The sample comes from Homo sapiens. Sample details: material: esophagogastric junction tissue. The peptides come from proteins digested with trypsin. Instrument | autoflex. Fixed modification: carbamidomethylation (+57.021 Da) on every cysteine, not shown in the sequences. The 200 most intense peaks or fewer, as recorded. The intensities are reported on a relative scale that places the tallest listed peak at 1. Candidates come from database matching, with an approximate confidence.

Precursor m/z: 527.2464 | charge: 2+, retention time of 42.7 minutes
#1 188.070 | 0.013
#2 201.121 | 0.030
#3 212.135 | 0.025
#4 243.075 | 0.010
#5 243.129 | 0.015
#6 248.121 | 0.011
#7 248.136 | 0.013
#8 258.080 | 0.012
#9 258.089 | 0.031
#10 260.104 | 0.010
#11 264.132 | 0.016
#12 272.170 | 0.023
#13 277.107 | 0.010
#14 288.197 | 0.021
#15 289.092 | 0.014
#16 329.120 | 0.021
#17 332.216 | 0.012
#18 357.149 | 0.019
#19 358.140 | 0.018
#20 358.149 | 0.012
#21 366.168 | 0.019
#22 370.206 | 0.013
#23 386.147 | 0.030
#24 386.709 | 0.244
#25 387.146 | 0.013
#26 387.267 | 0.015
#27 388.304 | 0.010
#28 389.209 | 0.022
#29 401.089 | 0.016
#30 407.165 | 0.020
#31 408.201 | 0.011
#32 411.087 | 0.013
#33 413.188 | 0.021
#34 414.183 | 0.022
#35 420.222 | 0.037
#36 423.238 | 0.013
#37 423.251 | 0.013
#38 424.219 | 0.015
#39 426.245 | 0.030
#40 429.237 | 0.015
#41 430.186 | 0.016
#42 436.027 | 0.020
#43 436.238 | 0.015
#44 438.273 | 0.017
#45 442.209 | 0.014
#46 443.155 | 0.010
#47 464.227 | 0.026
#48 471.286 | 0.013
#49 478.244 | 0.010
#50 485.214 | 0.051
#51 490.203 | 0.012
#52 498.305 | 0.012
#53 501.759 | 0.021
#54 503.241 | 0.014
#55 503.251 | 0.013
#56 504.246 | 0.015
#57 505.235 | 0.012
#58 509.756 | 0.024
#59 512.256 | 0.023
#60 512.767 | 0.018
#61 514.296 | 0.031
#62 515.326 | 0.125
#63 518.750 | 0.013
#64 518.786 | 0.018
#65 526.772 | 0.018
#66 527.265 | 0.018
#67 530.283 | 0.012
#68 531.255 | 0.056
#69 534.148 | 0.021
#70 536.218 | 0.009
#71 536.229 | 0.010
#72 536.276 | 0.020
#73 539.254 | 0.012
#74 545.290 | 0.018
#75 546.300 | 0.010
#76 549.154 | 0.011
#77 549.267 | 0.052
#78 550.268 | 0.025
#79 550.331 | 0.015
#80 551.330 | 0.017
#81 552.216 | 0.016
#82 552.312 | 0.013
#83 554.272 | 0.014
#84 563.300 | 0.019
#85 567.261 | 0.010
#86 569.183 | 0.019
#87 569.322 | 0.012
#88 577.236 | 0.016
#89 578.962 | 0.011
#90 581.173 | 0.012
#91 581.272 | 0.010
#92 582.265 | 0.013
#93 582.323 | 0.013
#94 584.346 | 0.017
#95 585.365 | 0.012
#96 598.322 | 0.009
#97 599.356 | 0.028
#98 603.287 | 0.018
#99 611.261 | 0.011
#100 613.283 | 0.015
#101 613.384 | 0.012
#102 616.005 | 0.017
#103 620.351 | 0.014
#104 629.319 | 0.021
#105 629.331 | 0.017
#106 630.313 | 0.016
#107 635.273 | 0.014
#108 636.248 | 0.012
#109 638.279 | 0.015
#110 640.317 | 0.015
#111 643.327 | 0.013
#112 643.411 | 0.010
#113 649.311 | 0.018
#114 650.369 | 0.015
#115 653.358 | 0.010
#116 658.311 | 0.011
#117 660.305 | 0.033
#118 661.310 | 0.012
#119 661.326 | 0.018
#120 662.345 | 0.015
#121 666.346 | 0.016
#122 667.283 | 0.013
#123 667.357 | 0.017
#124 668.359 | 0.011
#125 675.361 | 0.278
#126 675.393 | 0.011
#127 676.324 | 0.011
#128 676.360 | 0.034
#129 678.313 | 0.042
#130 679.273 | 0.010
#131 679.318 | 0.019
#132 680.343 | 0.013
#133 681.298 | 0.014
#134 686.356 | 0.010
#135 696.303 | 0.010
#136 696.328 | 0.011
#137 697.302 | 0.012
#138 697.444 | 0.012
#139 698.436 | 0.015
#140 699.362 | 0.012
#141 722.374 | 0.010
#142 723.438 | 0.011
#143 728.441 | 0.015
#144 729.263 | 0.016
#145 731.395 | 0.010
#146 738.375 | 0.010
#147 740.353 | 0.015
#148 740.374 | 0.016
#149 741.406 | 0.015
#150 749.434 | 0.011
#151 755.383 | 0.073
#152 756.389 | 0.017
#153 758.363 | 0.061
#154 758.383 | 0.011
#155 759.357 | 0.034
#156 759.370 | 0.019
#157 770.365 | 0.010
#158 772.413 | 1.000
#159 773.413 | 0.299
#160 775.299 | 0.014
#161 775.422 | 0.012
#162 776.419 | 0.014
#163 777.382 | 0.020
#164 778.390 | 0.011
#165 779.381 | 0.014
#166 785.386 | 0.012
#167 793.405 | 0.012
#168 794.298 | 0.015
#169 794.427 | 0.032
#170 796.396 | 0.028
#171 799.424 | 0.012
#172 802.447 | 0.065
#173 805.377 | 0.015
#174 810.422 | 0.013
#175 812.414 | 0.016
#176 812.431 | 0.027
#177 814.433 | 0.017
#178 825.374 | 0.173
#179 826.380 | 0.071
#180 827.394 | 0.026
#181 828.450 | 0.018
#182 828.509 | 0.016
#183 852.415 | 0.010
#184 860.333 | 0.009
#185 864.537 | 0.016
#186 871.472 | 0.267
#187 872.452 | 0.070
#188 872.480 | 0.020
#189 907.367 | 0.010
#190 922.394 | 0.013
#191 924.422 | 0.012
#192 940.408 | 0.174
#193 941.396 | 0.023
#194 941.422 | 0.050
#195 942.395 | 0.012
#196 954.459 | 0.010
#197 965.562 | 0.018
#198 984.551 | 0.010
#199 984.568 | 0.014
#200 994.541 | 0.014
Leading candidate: LDFEECLK - fairly high, 90%
Formula: C46H72N10O16S
Precursor mass error: -6.3 ppm
Explained intensity: 13%
Backbone bonds with an ion: 7 of 7
Neutral mass: 1052.478 Da
Stretches of unproven order: none
Identified fragments:
y3 +CLK: 420.222
y4 +E: 549.267
y5 +E: 678.313
y6 +F: 825.374
y6^2: 413.188
y7 +D: 940.408
b4: 505.235
b6 +EC: 794.298
b7 +L: 907.367
y4-H2O: 531.255
y5-H2O: 660.305
y7-H2O: 922.394
a2: 201.121
y4 isotope: 550.268
y5-H2O isotope: 661.310
y5 isotope: 679.318
y6 isotope: 826.380